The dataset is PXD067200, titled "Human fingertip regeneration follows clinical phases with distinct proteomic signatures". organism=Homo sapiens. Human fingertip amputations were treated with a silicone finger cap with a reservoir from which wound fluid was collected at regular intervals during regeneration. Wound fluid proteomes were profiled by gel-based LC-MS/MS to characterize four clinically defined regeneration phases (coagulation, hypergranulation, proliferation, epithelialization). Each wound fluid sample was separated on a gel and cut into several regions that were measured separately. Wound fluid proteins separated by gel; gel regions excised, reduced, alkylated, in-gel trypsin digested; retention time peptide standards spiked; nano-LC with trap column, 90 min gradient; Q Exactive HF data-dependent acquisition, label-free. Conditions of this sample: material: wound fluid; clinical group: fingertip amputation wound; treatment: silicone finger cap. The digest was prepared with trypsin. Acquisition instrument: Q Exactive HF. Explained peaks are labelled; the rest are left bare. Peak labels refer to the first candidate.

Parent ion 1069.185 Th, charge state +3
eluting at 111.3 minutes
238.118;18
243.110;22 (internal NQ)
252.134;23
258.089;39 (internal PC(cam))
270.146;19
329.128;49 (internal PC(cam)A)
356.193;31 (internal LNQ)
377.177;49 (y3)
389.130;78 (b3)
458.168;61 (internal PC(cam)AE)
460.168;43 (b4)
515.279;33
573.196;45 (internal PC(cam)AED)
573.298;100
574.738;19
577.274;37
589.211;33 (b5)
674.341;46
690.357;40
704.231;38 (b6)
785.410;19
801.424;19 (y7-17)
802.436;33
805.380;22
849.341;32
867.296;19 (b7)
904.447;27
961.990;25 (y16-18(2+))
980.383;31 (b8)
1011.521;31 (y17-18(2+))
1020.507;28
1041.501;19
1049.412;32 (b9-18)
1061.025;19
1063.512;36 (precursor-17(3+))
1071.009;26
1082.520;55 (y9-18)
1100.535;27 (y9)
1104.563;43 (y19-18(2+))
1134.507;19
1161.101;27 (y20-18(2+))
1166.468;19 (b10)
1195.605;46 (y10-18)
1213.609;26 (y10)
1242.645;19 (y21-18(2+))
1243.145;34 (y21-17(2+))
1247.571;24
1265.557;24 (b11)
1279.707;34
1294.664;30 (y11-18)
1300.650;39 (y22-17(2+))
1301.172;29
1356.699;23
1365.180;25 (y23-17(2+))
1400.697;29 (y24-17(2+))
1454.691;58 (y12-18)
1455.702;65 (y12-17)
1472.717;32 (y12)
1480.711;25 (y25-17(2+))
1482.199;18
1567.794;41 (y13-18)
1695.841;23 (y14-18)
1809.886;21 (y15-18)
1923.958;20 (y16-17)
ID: MPC(cam)AEDYLSVVLNQLC(cam)VLH(ox)EKTP(ox)VSDR 0.40
Observed mass: 3204.533 Da